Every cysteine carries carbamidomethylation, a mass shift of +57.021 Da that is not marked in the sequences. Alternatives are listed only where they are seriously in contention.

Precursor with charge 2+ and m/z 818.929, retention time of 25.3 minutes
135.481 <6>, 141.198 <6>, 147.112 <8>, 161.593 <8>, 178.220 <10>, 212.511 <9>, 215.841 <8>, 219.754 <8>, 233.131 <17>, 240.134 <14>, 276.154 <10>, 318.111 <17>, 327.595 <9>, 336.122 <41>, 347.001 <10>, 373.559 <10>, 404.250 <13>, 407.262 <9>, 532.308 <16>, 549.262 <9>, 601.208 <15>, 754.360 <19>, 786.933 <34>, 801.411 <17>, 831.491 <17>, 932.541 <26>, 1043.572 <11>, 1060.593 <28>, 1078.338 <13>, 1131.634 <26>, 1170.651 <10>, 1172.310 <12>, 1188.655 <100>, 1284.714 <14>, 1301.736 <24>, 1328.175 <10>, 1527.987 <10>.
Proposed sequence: STM[+15.9949]IGAQTSLVQKEK 99%
Modified residues: oxidation on M3
Elemental formula: C68H121N19O25S
Backbone bonds with an ion: 10 of 14
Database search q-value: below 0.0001
Protein match: Aldehyde dehydrogenase (Fjoh_2967, A5FFM7)
Precursor neutral mass: 1635.843 Da
Order not shown by the fragments: S1-M3, S9-V11
Identified fragments: 147.112 (y1), 276.154 (y2), 404.250 (y3), 532.308 (y4), 831.491 (y7), 932.541 (y8), 1060.593 (y9), 1131.634 (y10), 1188.655 (y11), 1301.736 (y12), 336.122 (b3), 1043.572 (y9-NH3), 1170.651 (y11-H2O), 1284.714 (y12-NH3), 318.111 (b3-H2O), 786.933 (p-CH4SO++)

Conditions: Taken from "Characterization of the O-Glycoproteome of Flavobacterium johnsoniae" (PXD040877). Sample species: Flavobacterium johnsoniae UW101. Sample conditions: strain: UW101; extract: SDS-PAGE gel bands, trypsin digest. The sample was digested using trypsin. These spectra were measured on Orbitrap Fusion Lumos.